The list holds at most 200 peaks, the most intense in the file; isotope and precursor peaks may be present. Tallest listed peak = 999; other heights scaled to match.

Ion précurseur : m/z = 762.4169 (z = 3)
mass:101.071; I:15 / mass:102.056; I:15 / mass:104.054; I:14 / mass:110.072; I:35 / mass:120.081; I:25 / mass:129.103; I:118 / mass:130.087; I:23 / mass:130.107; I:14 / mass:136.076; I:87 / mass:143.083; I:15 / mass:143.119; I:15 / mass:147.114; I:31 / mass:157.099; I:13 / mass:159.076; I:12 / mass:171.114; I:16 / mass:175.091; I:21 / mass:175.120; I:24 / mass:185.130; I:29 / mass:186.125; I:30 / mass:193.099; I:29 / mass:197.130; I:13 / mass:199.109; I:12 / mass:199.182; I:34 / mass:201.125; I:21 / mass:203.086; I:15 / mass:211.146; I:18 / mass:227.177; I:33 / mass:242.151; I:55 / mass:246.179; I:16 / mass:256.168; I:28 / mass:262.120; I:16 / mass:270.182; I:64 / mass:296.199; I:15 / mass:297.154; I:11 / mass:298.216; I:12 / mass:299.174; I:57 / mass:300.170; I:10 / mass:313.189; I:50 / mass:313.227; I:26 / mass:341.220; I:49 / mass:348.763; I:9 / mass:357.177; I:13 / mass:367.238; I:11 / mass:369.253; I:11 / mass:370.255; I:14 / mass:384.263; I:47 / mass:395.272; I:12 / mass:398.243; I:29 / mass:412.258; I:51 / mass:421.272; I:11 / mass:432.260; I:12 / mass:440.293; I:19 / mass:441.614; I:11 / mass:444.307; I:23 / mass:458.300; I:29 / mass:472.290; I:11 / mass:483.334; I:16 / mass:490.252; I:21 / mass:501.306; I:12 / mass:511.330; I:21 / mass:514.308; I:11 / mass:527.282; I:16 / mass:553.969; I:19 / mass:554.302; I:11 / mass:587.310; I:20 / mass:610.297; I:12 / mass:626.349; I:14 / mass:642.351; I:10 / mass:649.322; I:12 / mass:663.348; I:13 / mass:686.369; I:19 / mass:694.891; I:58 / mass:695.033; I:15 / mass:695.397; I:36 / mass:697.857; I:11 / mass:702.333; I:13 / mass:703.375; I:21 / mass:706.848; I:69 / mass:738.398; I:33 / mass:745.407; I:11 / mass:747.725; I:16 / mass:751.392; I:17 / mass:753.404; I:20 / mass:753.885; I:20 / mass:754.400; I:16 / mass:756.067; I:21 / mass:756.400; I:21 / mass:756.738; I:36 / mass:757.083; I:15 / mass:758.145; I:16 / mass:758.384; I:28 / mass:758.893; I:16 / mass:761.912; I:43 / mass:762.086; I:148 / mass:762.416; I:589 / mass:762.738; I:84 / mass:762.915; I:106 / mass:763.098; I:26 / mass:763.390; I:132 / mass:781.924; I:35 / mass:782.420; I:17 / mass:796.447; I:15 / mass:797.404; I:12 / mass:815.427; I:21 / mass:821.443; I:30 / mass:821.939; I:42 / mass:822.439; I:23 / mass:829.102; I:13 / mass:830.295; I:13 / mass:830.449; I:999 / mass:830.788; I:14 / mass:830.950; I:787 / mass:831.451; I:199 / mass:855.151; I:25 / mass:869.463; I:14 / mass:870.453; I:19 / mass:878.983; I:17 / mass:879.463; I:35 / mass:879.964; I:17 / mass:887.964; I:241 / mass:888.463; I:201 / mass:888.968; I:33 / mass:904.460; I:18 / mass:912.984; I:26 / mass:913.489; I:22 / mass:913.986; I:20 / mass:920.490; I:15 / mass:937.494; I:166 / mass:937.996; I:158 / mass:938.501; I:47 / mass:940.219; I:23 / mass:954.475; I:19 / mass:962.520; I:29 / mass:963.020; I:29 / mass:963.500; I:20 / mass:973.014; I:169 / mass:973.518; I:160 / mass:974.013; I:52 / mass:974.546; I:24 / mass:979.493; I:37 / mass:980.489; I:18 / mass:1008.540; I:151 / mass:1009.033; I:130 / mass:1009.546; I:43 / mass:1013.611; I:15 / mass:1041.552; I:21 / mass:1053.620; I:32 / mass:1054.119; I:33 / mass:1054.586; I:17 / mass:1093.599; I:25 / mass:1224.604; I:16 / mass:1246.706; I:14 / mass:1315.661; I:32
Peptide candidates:
* VGIAAVDPSSPYTGGAILGDRIR (99%)
Mods: none
Elemental formula: C100H165N29O32
Theoretical neutral mass: 2284.2175 Da
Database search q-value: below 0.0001
Source protein: ArgK protein (DEACI_1921, A0A8S0XWU0)
Location: 79-101
Observed mass: 2284.229 Da
Order not fixed by the main ion series: P11-T13, G15-D20, R21-I22
What each peak is: 175.120 y1, 444.307 y3, 514.308 y10++, 694.891 y13++, 738.398 y14++, 781.924 y15++, 830.449 y16++, 887.964 y17++, 937.494 y18++, 973.014 y19++, 1008.540 y20++, 1093.599 y22++, 157.099 b2, 270.182 b3, 341.220 b4, 412.258 b5, 511.330 b6, 626.349 b7, 1315.661 b14, 300.170 y5-NH3++, 686.369 y13-NH3++, 821.443 y16-H2O++, 821.939 y16-NH3++, 879.463 b10-H2O, 129.103 a2, 313.227 a4, 384.263 a5, 483.334 a6, 756.738 parent-NH3+++, 762.416 parent+++, 143.083 int AA, 143.119 int GI-CO, 159.076 int TG, 171.114 int GI, 185.130 int IA, 199.182 int IL-CO, 227.177 int IL, 242.151 int GIA, 256.168 int IAA, 298.216 int AIL, 299.174 int GGAI, 313.189 int GIAA, 357.177 int AAVD, 136.076 immonium Y, 130.107 a2 iso1, 695.397 y13++ iso1, 782.420 y15++ iso1, 822.439 y16-NH3++ iso1, 830.950 y16++ iso1, 831.451 y16++ iso2, 888.463 y17++ iso1, 888.968 y17++ iso2, 937.996 y18++ iso1, 938.501 y18++ iso2, 973.518 y19++ iso1, 974.013 y19++ iso2, 1009.033 y20++ iso1

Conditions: Source species: Acididesulfobacillus acetoxydans. Conditions of this sample: strain: DSM 29876; material: cells; medium: anoxic basal medium with glycerol and yeast extract; time: mid-exponential phase; treatment: sulfate as electron acceptor (20 mM sulfate). Cleavage enzyme: trypsin. The spectra come from Orbitrap Exploris 480, and fragmentation was by HCD.